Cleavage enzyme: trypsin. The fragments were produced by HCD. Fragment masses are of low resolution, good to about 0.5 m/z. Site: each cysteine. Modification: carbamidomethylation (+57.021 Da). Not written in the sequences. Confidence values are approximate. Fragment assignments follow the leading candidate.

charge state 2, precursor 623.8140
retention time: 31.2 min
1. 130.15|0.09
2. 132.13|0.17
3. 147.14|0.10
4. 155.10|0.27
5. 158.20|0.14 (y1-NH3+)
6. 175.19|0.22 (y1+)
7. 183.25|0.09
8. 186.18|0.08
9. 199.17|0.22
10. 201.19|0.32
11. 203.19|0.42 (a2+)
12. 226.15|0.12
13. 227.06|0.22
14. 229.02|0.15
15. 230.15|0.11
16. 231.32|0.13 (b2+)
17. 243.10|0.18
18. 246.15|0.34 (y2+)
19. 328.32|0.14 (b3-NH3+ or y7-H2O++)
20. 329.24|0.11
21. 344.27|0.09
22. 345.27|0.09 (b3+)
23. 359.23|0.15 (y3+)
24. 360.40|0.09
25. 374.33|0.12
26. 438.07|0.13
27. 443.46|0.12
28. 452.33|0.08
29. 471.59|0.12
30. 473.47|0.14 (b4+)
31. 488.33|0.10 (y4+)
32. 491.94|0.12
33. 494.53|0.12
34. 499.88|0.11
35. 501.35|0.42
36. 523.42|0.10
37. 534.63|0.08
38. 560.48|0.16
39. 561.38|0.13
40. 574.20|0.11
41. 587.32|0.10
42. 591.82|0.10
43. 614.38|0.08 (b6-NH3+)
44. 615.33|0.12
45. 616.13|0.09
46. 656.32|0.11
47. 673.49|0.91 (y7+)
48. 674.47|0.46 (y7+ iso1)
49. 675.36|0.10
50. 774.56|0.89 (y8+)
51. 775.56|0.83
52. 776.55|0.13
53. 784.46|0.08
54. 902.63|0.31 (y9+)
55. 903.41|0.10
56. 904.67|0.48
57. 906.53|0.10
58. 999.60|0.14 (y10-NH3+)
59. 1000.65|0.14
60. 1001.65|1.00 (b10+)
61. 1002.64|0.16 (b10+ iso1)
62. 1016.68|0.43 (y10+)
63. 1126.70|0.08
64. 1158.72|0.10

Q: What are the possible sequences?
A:
1. VMNQTGGAEIAR (99%)

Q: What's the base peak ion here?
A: The peak at m/z 1001.65 is b10+: the first 10 residues (VMNQTGGAEI), charge 1+.